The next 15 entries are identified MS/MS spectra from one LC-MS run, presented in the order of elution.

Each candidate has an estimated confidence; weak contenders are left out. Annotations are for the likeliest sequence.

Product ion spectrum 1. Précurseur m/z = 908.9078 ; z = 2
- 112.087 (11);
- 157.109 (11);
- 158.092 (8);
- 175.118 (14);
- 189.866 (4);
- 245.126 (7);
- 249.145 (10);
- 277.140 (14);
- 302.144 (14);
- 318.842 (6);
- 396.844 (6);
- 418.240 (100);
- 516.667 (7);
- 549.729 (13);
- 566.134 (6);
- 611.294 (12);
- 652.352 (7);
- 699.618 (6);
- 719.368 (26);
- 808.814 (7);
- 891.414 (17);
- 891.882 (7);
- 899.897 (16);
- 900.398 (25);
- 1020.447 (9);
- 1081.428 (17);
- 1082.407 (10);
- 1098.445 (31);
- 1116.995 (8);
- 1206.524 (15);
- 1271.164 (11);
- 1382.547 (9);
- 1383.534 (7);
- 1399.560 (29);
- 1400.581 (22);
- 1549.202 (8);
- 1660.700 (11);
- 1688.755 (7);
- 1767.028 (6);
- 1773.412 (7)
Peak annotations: 112.09 imm R-NH3, 157.11 y(1)-H2O, 158.09 y(1)-NH3, 175.12 y(1), 245.13 y(2)-NH3, 277.14 b(2)-NH3, 302.14 y(3)-NH3, 418.24 y(4), 549.73 b(10)++, 611.29 b(5), 719.37 y(7), 891.41 y(9), 899.90 prec-H2O++, 900.40 prec-NH3++, 1020.45 y(10), 1081.43 b(10)-NH3, 1098.45 b(10), 1206.52 y(12), 1382.55 b(13)-NH3, 1399.56 b(13), 1660.70 y(16)
Plausible peptides:
* RHSTEGEEGDVSDVGSR	0.90
PTMs: none; Calculated mass: 1815.7983 Da

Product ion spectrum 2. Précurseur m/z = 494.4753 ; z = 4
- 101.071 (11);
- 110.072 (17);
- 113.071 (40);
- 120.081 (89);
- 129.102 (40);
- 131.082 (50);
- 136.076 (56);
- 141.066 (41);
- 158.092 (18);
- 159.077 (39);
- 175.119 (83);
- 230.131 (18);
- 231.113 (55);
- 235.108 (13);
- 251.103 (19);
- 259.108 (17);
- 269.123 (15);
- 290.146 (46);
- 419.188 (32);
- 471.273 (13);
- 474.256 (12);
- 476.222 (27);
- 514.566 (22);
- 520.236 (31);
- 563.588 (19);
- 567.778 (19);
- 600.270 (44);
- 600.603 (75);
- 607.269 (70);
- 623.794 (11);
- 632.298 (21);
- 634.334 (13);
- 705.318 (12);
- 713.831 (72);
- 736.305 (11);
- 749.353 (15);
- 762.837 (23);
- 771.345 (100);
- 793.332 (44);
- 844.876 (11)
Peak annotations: 101.07 imm Q, 120.08 imm F, 131.08 a(2), 136.08 imm Y, 141.07 b(2)-H2O, 158.09 y(1)-NH3, 159.08 b(2), 175.12 y(1), 269.12 b(3)-H2O, 290.15 y(2), 419.19 y(3), 476.22 y(12)+++, 514.57 y(13)+++, 520.24 y(4), 563.59 y(14)+++, 567.78 y(10)++, 607.27 y(5), 632.30 y(11)++, 705.32 y(12)-NH3++, 713.83 y(12)++, 736.31 y(6), 762.84 y(13)-NH3++, 771.35 y(13)++, 793.33 y(7), 844.88 y(14)++
Plausible peptides:
* GTQFDYERGKGESTEDR	0.99
PTMs: none; Calculated mass: 1973.8715 Da

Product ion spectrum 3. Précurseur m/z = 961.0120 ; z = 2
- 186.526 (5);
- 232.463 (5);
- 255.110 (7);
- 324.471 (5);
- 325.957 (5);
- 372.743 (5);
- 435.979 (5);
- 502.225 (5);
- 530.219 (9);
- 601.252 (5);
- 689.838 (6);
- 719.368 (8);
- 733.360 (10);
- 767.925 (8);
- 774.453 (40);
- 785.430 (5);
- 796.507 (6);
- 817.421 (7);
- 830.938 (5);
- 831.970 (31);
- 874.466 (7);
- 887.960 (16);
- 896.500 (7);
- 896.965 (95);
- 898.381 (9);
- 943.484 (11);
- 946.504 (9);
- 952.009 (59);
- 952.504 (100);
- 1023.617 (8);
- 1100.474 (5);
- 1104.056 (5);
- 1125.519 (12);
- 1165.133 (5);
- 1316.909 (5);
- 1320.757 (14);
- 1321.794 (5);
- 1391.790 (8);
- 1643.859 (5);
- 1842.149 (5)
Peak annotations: 502.23 a(4), 530.22 b(4), 601.25 b(5), 689.84 b(12)++, 733.36 b(13)++, 774.45 y(14)++, 796.51 y(7), 831.97 y(15)++, 887.96 b(16)++, 896.50 y(16)++, 898.38 b(8), 952.01 prec-H2O++, 952.50 prec-NH3++, 1023.62 y(9), 1125.52 b(10), 1320.76 y(12), 1391.79 y(13)
Plausible peptides:
* EEDRAPAEQVPRSPVIK	0.99
PTMs: none; Calculated mass: 1920.0065 Da

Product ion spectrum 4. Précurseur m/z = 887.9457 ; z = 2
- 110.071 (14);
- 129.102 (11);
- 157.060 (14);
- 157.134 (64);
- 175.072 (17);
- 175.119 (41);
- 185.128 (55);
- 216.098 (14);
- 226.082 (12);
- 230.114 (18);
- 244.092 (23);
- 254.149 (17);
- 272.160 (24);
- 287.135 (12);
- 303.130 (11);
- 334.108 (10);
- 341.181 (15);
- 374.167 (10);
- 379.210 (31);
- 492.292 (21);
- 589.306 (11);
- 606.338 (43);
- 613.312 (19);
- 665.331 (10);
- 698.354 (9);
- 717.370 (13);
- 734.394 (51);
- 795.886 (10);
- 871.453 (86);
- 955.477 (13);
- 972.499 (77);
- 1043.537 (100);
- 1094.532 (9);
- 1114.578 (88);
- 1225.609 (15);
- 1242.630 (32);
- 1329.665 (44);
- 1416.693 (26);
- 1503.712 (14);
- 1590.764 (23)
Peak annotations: 110.07 imm H, 157.06 int SS-H2O, 157.13 a(2), 175.07 int SS, 175.12 y(1), 185.13 b(2), 216.10 int SQ, 254.15 b(3)-H2O, 272.16 b(3), 287.14 int SQA, 303.13 int SSQ, 341.18 b(4)-H2O, 374.17 int SSQA, 379.21 y(3), 492.29 y(4), 589.31 y(5)-NH3, 606.34 y(5), 613.31 y(11)-NH3++, 665.33 y(12)++, 717.37 y(6)-NH3, 734.39 y(6), 795.89 y(15)++, 871.45 y(7), 955.48 y(8)-NH3, 972.50 y(8), 1043.54 y(9), 1114.58 y(10), 1225.61 y(11)-NH3, 1242.63 y(11), 1329.67 y(12), 1416.69 y(13), 1503.71 y(14), 1590.76 y(15)
Plausible peptides:
* ALSSSSQAATHQNLGFR	0.99
PTMs: none; Calculated mass: 1773.8758 Da

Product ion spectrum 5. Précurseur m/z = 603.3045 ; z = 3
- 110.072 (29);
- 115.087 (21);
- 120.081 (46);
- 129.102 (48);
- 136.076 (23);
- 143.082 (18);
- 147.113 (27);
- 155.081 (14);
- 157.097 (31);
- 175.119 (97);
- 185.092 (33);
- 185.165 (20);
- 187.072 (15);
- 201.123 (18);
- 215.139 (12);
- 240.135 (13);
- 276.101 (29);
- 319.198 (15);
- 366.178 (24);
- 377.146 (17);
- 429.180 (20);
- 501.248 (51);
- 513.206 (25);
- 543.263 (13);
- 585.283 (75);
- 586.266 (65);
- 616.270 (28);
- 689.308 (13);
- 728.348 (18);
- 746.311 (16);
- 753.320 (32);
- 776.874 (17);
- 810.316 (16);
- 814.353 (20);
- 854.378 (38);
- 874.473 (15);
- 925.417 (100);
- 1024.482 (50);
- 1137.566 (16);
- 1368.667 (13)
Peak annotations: 110.07 imm H, 115.09 a(2), 136.08 imm Y, 143.08 b(2), 157.10 int PS-CO, 175.12 y(1), 185.09 int PS, 201.12 int SL, 501.25 y(3), 616.27 y(4), 728.35 y(13)++, 753.32 y(5), 776.87 y(14)++, 854.38 y(6), 925.42 y(7), 1024.48 y(8), 1137.57 y(9), 1368.67 y(12)
Plausible peptides:
* AAIPSSGSLVATHDYYR	0.99
PTMs: none; Calculated mass: 1806.8901 Da

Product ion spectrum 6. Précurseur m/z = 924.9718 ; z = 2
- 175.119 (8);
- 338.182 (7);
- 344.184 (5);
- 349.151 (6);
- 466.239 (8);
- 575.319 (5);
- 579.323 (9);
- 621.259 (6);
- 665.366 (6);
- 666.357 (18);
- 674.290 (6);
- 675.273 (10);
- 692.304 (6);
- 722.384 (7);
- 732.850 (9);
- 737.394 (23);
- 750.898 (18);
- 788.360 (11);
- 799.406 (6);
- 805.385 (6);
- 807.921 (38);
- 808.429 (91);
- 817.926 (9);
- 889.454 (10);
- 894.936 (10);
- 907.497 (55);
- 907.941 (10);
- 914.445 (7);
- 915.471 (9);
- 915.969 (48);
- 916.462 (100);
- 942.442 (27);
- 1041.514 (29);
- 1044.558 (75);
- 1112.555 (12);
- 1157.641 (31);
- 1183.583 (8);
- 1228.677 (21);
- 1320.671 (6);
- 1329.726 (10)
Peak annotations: 175.12 y(1), 338.18 y(2), 349.15 b(3), 466.24 y(3), 579.32 y(4), 621.26 b(6), 665.37 y(12)++, 666.36 y(5), 674.29 b(7)-H2O, 675.27 b(7)-NH3, 692.30 b(7), 722.38 y(13)++, 737.39 y(6), 750.90 y(14)++, 788.36 b(8)-NH3, 799.41 y(15)-NH3++, 805.39 b(8), 807.92 y(15)++, 808.43 y(7), 889.45 y(16)++, 907.50 y(8), 914.45 a(9), 915.97 prec-H2O++, 916.46 prec-NH3++, 942.44 b(9), 1041.51 b(10), 1044.56 y(9), 1112.56 b(11), 1157.64 y(10), 1183.58 b(12), 1228.68 y(11), 1329.73 y(12)
Plausible peptides:
* AYNGNTALHVAASLQYR	0.99
PTMs: none; Calculated mass: 1847.9278 Da

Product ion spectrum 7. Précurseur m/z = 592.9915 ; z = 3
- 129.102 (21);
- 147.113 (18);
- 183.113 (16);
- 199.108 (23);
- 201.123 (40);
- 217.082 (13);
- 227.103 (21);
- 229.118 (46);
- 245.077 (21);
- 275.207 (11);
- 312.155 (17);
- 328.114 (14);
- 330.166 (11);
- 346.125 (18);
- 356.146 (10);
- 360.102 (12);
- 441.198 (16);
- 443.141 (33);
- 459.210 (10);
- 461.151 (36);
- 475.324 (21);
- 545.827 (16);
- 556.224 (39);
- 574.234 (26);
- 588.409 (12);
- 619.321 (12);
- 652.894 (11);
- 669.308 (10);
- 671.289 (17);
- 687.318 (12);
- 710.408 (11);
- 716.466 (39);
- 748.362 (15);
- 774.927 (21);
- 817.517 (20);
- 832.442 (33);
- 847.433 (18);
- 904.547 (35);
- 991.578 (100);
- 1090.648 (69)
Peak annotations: 129.10 y(1)-H2O, 147.11 y(1), 201.12 a(2), 217.08 int DT, 229.12 b(2), 245.08 int DE, 275.21 y(2), 328.11 int EDT-H2O, 330.17 a(3), 346.13 int EDT, 360.10 int DED, 459.21 int EDTI, 461.15 int DEDT, 475.32 y(4), 545.83 y(11)++, 556.22 b(5)-H2O, 574.23 b(5), 588.41 y(5), 652.89 y(13)++, 669.31 b(6)-H2O, 687.32 b(6), 710.41 y(14)++, 716.47 y(7), 774.93 y(15)++, 817.52 y(8), 832.44 y(16)++, 904.55 y(9), 991.58 y(10), 1090.65 y(11)
Plausible peptides:
* IDEDTIVSSTGALSLKK	0.99
PTMs: none; Calculated mass: 1775.9517 Da

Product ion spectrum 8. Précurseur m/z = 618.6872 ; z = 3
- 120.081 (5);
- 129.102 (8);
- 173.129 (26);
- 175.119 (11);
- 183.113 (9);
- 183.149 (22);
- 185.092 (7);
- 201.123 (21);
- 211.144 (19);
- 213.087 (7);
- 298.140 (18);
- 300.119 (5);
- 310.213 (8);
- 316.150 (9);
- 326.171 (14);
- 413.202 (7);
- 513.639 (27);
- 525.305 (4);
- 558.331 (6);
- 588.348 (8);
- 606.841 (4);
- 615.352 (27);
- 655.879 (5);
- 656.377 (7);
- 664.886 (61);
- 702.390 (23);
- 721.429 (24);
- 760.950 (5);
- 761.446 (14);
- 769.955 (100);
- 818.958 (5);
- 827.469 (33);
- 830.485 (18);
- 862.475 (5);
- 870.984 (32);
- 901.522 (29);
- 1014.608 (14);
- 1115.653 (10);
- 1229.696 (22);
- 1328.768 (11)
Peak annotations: 173.13 a(2), 175.12 y(1), 183.11 b(2)-H2O, 183.15 int PI-CO, 185.09 int DP-CO, 201.12 b(2), 211.14 int PI, 213.09 int DP, 298.14 b(3)-H2O, 300.12 int SDP, 310.21 int PIV, 316.15 b(3), 326.17 int DPI, 413.20 b(4), 513.64 y(14)+++, 525.31 int PIVNT, 558.33 y(10)++, 588.35 y(5), 606.84 y(11)-NH3++, 615.35 y(11)++, 655.88 y(12)-H2O++, 656.38 y(12)-NH3++, 664.89 y(12)++, 702.39 y(6), 721.43 y(13)++, 760.95 y(14)-H2O++, 761.45 y(14)-NH3++, 769.96 y(14)++, 818.96 y(15)-NH3++, 827.47 y(15)++, 830.49 y(7), 862.48 y(16)-NH3++, 870.98 y(16)++, 901.52 y(8), 1014.61 y(9), 1115.65 y(10), 1229.70 y(11), 1328.77 y(12)
Plausible peptides:
* LSDPIVNTLAKNSNLVR	0.99
PTMs: none; Calculated mass: 1853.0371 Da

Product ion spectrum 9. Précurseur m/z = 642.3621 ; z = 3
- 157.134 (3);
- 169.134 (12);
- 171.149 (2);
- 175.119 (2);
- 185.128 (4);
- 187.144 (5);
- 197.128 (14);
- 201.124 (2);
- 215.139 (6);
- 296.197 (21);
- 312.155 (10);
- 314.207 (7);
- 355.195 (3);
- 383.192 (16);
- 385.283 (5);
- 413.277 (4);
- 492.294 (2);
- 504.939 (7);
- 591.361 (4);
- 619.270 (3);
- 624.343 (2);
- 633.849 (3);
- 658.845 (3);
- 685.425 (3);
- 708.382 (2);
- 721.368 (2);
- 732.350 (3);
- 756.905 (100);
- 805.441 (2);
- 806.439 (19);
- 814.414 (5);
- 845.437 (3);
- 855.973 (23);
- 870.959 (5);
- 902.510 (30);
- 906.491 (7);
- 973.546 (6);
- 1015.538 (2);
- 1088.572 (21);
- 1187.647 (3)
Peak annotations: 157.13 int AL-CO, 175.12 y(1), 185.13 int AL, 187.14 a(2), 197.13 b(2)-H2O, 201.12 int TV, 215.14 b(2), 296.20 b(3)-H2O, 314.21 b(3), 385.28 a(4), 413.28 b(4), 658.85 y(11)++, 708.38 y(12)++, 756.91 y(13)++, 806.44 y(14)++, 855.97 y(15)++, 906.49 y(16)++
Plausible peptides:
* LTVVPVSEEEVREALVR	0.90
PTMs: none; Calculated mass: 1924.0629 Da

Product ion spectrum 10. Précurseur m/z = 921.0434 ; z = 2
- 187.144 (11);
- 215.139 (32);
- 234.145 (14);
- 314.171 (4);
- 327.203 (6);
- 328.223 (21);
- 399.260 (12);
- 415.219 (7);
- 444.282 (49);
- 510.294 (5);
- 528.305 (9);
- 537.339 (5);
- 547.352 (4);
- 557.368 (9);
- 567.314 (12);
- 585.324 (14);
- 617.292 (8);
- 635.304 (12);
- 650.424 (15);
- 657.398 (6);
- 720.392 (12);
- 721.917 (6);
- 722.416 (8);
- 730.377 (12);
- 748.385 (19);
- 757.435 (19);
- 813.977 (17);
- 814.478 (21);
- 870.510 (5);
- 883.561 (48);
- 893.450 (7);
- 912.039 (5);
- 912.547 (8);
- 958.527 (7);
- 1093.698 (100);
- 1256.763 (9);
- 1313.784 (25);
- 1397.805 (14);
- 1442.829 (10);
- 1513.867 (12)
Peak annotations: 187.14 a(2), 215.14 b(2), 234.15 y(2), 314.17 int IAE, 327.20 int PTK, 328.22 b(3), 399.26 b(4), 444.28 y(4), 510.29 b(5)-H2O, 528.31 b(5), 537.34 int PIPTK, 547.35 y(10)++, 557.37 y(5), 567.31 b(6)-H2O, 585.32 b(6), 650.42 int PIPTKL, 657.40 y(12)++, 720.39 a(7), 721.92 y(13)++, 722.42 y(13)++ iso1, 730.38 b(7)-H2O, 748.39 b(7), 757.44 y(14)++, 813.98 y(15)++, 814.48 y(15)++ iso1, 883.56 y(8), 912.04 prec-H2O++, 912.55 prec-H2O++ iso1, 958.53 b(9), 1093.70 y(10), 1256.76 y(11), 1313.78 y(12), 1397.81 b(13), 1442.83 y(13), 1513.87 y(14)
Plausible peptides:
* TLIAEGYPIPTKLPLSK	0.99
PTMs: none; Calculated mass: 1840.0710 Da

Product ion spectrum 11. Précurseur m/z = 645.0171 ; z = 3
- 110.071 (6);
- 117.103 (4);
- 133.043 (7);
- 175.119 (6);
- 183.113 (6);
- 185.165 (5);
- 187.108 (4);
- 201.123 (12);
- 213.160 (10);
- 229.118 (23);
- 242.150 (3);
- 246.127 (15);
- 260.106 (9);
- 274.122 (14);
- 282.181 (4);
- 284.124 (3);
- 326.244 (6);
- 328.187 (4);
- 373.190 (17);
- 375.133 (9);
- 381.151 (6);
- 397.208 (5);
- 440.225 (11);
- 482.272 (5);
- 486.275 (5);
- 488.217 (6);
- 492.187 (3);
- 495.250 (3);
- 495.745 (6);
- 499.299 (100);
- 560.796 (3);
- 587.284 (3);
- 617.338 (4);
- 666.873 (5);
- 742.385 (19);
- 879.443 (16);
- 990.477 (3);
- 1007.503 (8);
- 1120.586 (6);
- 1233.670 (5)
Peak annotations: 110.07 imm H, 133.04 imm C(cam), 175.12 y(1), 185.17 int IV-CO, 201.12 a(2), 213.16 int IV, 229.12 b(2), 242.15 int LQ, 246.13 int C(+57.02)I-CO, 260.11 int VC(+57.02), 274.12 int C(+57.02)I, 284.12 int ADP, 326.24 int IVL, 328.19 b(3), 373.19 int VC(+57.02)I, 375.13 int DVC(+57.02), 381.15 int HGAD, 440.23 y(8)++, 482.27 y(4)-NH3, 486.28 int C(+57.02)IVL, 488.22 b(4), 495.25 y(9)-H2O++, 495.75 y(9)-NH3++, 499.30 y(4), 560.80 y(10)++, 617.34 y(11)++, 666.87 y(12)++, 742.39 y(7), 879.44 y(8), 990.48 y(9)-NH3, 1007.50 y(9), 1120.59 y(10), 1233.67 y(11)
Plausible peptides:
* IDVC(+57.02)IVLLQHGADPNIR	0.99
PTMs: carbamidomethylation on C4; Calculated mass: 1932.0251 Da

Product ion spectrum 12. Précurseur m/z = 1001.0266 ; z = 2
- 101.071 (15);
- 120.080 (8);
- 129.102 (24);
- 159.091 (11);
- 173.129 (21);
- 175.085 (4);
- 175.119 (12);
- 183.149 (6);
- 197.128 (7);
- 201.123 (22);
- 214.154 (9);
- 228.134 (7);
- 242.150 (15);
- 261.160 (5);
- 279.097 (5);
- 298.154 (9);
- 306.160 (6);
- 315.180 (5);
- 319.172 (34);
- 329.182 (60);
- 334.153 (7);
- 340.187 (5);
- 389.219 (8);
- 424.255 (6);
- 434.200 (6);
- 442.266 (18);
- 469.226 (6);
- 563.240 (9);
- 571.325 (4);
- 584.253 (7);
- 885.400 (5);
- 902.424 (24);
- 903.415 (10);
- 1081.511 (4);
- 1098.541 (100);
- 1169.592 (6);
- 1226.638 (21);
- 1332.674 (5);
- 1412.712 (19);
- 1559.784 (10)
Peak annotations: 101.07 imm Q, 120.08 imm F, 159.09 imm W, 173.13 a(2), 175.12 y(1), 197.13 int PV, 201.12 b(2), 214.15 int QL-CO, 228.13 int VQ, 242.15 int QL, 261.16 int LF, 306.16 int FW-CO, 315.18 int WK, 319.17 y(3), 329.18 b(3), 334.15 int FW, 340.19 int PLE, 389.22 int QLF, 424.26 b(4)-H2O, 434.20 y(4), 442.27 b(4), 469.23 int PLEE, 563.24 y(5), 571.33 b(5)-H2O, 584.25 int PLEED, 885.40 y(8)-NH3, 902.42 y(8), 1081.51 y(10)-NH3, 1098.54 y(10), 1226.64 y(11), 1412.71 y(12), 1559.78 y(13)
Plausible peptides:
* TVQLFWKPVPLEEDSGR	0.99
PTMs: none; Calculated mass: 2000.0367 Da

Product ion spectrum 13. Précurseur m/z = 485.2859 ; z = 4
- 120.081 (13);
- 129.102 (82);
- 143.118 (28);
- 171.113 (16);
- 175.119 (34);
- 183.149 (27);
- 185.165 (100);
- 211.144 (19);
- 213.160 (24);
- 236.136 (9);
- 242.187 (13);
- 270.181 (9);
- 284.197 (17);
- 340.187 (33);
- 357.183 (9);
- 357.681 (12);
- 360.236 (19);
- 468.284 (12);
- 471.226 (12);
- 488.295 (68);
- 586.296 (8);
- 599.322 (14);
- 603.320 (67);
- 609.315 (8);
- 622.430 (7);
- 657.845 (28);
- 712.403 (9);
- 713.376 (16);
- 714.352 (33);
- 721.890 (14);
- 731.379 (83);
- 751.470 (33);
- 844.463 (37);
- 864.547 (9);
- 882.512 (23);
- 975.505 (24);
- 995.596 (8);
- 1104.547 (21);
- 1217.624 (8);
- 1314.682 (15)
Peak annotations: 143.12 int LG-CO, 171.11 int LG, 175.12 y(1), 183.15 int PL-CO, 185.17 a(2), 211.14 int PL, 213.16 b(2), 236.14 y(4)-NH3++, 242.19 a(3), 270.18 b(3), 284.20 int LGL, 340.19 int PLE, 357.68 y(6)-NH3++, 360.24 y(3), 468.28 int KPLE, 471.23 int PLEM, 488.30 y(4), 586.30 y(5)-NH3, 603.32 y(5), 609.32 y(10)++, 657.85 y(11)++, 714.35 y(6)-NH3, 721.89 y(12)++, 731.38 y(6), 844.46 y(7), 882.51 b(16)++, 975.51 y(8), 1104.55 y(9), 1217.62 y(10), 1314.68 y(11)
Plausible peptides:
* VLGLIKPLEMLQDQGKR	0.99
PTMs: none; Calculated mass: 1937.1132 Da

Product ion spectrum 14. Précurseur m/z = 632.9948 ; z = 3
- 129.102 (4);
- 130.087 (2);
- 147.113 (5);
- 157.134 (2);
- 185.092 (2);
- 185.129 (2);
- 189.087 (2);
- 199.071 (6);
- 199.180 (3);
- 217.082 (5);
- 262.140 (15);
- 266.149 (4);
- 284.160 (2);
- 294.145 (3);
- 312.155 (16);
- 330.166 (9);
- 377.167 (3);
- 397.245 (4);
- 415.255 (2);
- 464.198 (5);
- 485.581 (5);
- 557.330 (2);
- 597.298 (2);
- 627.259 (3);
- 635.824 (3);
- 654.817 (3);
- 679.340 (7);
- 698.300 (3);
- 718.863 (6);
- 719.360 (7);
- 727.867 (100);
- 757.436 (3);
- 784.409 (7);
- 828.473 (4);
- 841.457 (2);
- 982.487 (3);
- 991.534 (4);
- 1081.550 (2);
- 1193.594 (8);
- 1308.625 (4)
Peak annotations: 129.10 y(1)-H2O, 130.09 y(1)-NH3, 147.11 y(1), 157.13 int LA-CO, 185.09 int PS, 185.13 int LA, 189.09 y(3)++, 199.07 b(2)-H2O, 217.08 b(2), 262.14 y(2), 266.15 int PSV-H2O, 284.16 int PSV, 312.16 b(3)-H2O, 330.17 b(3), 377.17 y(3), 397.25 int IPSV, 464.20 y(4), 627.26 y(5), 635.82 y(11)++, 679.34 y(12)++, 698.30 y(6), 718.86 y(13)-H2O++, 719.36 y(13)-NH3++, 727.87 y(13)++, 784.41 y(14)++
Plausible peptides:
* ESLIPSVGRFLAYSDDK	0.99
PTMs: none; Calculated mass: 1895.9629 Da

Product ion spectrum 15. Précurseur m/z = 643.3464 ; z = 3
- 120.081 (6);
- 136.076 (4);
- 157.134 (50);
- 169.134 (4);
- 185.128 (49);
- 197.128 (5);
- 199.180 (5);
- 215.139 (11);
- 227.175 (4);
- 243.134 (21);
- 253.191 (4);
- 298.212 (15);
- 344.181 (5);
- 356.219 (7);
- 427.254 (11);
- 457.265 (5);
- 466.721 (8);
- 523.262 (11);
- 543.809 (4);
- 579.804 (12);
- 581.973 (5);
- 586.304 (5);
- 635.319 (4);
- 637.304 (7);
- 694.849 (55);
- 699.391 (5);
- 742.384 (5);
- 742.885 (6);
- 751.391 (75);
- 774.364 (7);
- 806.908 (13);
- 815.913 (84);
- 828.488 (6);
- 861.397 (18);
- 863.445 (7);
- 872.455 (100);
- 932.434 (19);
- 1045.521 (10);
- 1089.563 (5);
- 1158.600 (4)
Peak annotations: 136.08 imm Y, 157.13 a(2), 185.13 b(2), 197.13 int LT-H2O, 199.18 int LL-CO, 215.14 int LT, 227.18 int LL, 243.13 int LE, 298.21 b(3), 344.18 int ELT, 356.22 int LLE, 427.25 b(4), 457.27 int LELT, 466.72 y(8)++, 523.26 y(4), 579.80 y(10)++, 581.97 y(15)+++, 635.32 y(11)-H2O++, 637.30 y(5), 694.85 y(12)++, 742.38 y(13)-H2O++, 742.89 y(13)-NH3++, 751.39 y(13)++, 774.36 y(6), 806.91 y(14)-H2O++, 815.91 y(14)++, 861.40 y(7), 863.45 y(15)-H2O++, 872.46 y(15)++, 932.43 y(8), 1045.52 y(9), 1158.60 y(10)
Plausible peptides:
* ALLELTELLASHNNYAR	0.99
PTMs: none; Calculated mass: 1927.0163 Da

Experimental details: Fragmentation was carried out by HCD. No biological sample was used; the peptides were synthesised.